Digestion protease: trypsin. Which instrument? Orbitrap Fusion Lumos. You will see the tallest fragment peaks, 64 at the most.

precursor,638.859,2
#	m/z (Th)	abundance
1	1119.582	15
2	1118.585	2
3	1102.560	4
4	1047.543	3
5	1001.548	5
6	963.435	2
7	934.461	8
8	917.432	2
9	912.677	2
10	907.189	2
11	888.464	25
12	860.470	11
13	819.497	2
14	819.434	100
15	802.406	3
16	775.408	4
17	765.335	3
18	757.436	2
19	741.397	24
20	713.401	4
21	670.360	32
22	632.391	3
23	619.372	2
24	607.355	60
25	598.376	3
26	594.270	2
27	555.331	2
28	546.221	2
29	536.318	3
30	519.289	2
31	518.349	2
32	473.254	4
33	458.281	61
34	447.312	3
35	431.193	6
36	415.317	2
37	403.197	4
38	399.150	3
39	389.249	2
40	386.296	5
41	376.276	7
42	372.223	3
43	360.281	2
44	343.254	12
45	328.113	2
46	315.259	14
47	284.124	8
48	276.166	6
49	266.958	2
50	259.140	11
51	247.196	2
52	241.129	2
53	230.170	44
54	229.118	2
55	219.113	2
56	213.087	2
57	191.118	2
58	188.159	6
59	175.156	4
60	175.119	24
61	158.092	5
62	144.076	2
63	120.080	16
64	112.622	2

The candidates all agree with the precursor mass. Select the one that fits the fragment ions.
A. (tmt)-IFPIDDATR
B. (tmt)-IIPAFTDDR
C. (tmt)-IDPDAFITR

C - (tmt)-IDPDAFITR. Per candidate, the matched b and y ions number 5 for A, 3 for B and 14 for C.

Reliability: secure, 99%
Assigned peaks: F immonium at 120.080; y1-NH3 at 158.092; y1 at 175.119; internal-AF-CO at 191.118; internal-DP at 213.087; internal-AF at 219.113; tag ion at 230.170; y2-NH3 at 259.140; y2 at 276.166; internal-PDA at 284.124; a1 at 315.259; internal-DPD at 328.113; b1 at 343.254; y3-NH3 at 372.223; y3 at 389.249; internal-DPDA at 399.150; internal-PDAF at 431.193; b2 at 458.281; y4-NH3 at 519.289; y4 at 536.318; b3 at 555.331; y5 at 607.355; b4 at 670.360; a5 at 713.401; b5 at 741.397; y7-NH3 at 802.406; y7 at 819.434; a6 at 860.470; b6 at 888.464; y8-NH3 at 917.432; y8 at 934.461; b7 at 1001.548